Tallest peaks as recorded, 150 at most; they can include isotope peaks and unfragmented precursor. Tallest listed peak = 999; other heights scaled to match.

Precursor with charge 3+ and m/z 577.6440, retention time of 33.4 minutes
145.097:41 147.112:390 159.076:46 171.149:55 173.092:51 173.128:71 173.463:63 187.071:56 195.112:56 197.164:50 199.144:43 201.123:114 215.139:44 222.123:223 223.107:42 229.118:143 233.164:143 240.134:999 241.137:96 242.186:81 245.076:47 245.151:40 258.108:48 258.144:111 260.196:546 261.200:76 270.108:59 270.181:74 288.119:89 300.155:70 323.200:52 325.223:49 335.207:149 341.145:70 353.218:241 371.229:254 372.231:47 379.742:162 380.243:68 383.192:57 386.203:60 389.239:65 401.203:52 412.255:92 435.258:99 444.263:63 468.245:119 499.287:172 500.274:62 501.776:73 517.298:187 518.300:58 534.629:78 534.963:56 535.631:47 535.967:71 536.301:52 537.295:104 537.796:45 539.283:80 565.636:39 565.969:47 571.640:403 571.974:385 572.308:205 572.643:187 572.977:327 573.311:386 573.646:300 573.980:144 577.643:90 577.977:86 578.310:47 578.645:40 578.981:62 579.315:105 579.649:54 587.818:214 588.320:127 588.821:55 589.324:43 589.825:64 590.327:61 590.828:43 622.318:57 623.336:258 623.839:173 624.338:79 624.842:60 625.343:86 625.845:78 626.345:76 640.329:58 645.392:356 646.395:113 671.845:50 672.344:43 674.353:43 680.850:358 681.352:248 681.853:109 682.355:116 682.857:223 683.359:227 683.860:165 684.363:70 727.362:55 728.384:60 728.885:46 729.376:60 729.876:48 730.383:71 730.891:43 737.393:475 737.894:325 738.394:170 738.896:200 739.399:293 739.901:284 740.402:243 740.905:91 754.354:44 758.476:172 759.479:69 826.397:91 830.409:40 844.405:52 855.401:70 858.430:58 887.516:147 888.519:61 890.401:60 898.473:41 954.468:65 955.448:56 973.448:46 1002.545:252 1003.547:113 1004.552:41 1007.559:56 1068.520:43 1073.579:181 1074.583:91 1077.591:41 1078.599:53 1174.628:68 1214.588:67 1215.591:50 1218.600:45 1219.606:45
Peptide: EKLDATADEIKQEIK
Confidence: 0.99
Not ruled out: n/a
Modifications: none | Chemical formula: C74H127N19O28 | Precursor mass error: +0.2 ppm | Matched intensity: 67% | Neutral mass: 1729.910 Da | Order not fixed by the main ion series: none
Fragment ions:
m/z 147.11: y1
m/z 260.20: y2
m/z 389.24: y3
m/z 517.30: y4
m/z 645.39: y5
m/z 323.20: y5++
m/z 758.48: y6
m/z 379.74: y6++
m/z 887.52: y7
m/z 444.26: y7++
m/z 1002.55: y8
m/z 501.78: y8++
m/z 1073.58: y9
m/z 537.30: y9++
m/z 1174.63: y10
m/z 587.82: y10++
m/z 623.34: y11++
m/z 680.85: y12++
m/z 737.39: y13++
m/z 534.63: y14+++
m/z 258.14: b2
m/z 371.23: b3
m/z 729.38: b7
m/z 844.41: b8
m/z 973.45: b9
m/z 671.85: b12++
m/z 242.19: y2-H2O
m/z 499.29: y4-H2O
m/z 500.27: y4-NH3
m/z 435.26: y7-H2O++
m/z 728.38: y13-H2O++
m/z 240.13: b2-H2O
m/z 353.22: b3-H2O
m/z 468.25: b4-H2O
m/z 539.28: b5-H2O
m/z 640.33: b6-H2O
m/z 826.40: b8-H2O
m/z 1068.52: b10-H2O
m/z 727.36: b13-H2O++
m/z 571.64: precursor-H2O+++
m/z 577.64: precursor+++
m/z 145.10: internal-AT-CO
m/z 159.08: internal-DA-CO
m/z 173.09: internal-AT
m/z 187.07: internal-DA
m/z 201.12: internal-LD-CO
m/z 229.12: internal-LD
m/z 245.08: internal-DE
m/z 258.11: internal-QE
m/z 270.11: internal-DAT-H2O
m/z 288.12: internal-DAT
m/z 300.16: internal-LDA
m/z 386.20: internal-KQE
m/z 401.20: internal-LDAT
m/z 241.14: b2-H2O isotope
m/z 261.20: y2 isotope
m/z 372.23: b3 isotope
m/z 380.24: y6++ isotope
m/z 518.30: y4 isotope
m/z 534.96: y14+++ isotope
m/z 537.80: y9++ isotope
m/z 571.97: precursor-H2O+++ isotope
m/z 572.31: precursor-H2O+++ 2nd isotope
m/z 572.64: precursor-H2O+++ 3rd isotope
m/z 577.98: precursor+++ isotope
m/z 578.31: precursor+++ 2nd isotope
m/z 578.65: precursor+++ 3rd isotope
m/z 588.32: y10++ isotope
m/z 588.82: y10++ 2nd isotope
m/z 589.32: y10++ 3rd isotope
m/z 623.84: y11++ isotope
m/z 624.34: y11++ 2nd isotope
m/z 624.84: y11++ 3rd isotope
m/z 646.40: y5 isotope
m/z 672.34: b12++ isotope
m/z 681.35: y12++ isotope
m/z 681.85: y12++ 2nd isotope
m/z 682.36: y12++ 3rd isotope
m/z 728.89: y13-H2O++ isotope
m/z 737.89: y13++ isotope
m/z 738.39: y13++ 2nd isotope
m/z 738.90: y13++ 3rd isotope
m/z 759.48: y6 isotope
m/z 888.52: y7 isotope
m/z 1003.55: y8 isotope
m/z 1004.55: y8 2nd isotope
m/z 1074.58: y9 isotope

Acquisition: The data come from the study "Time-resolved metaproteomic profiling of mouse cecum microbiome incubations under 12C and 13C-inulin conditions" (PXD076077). enzyme=trypsin. The instrument was Orbitrap Fusion, and the fragmentation method was HCD.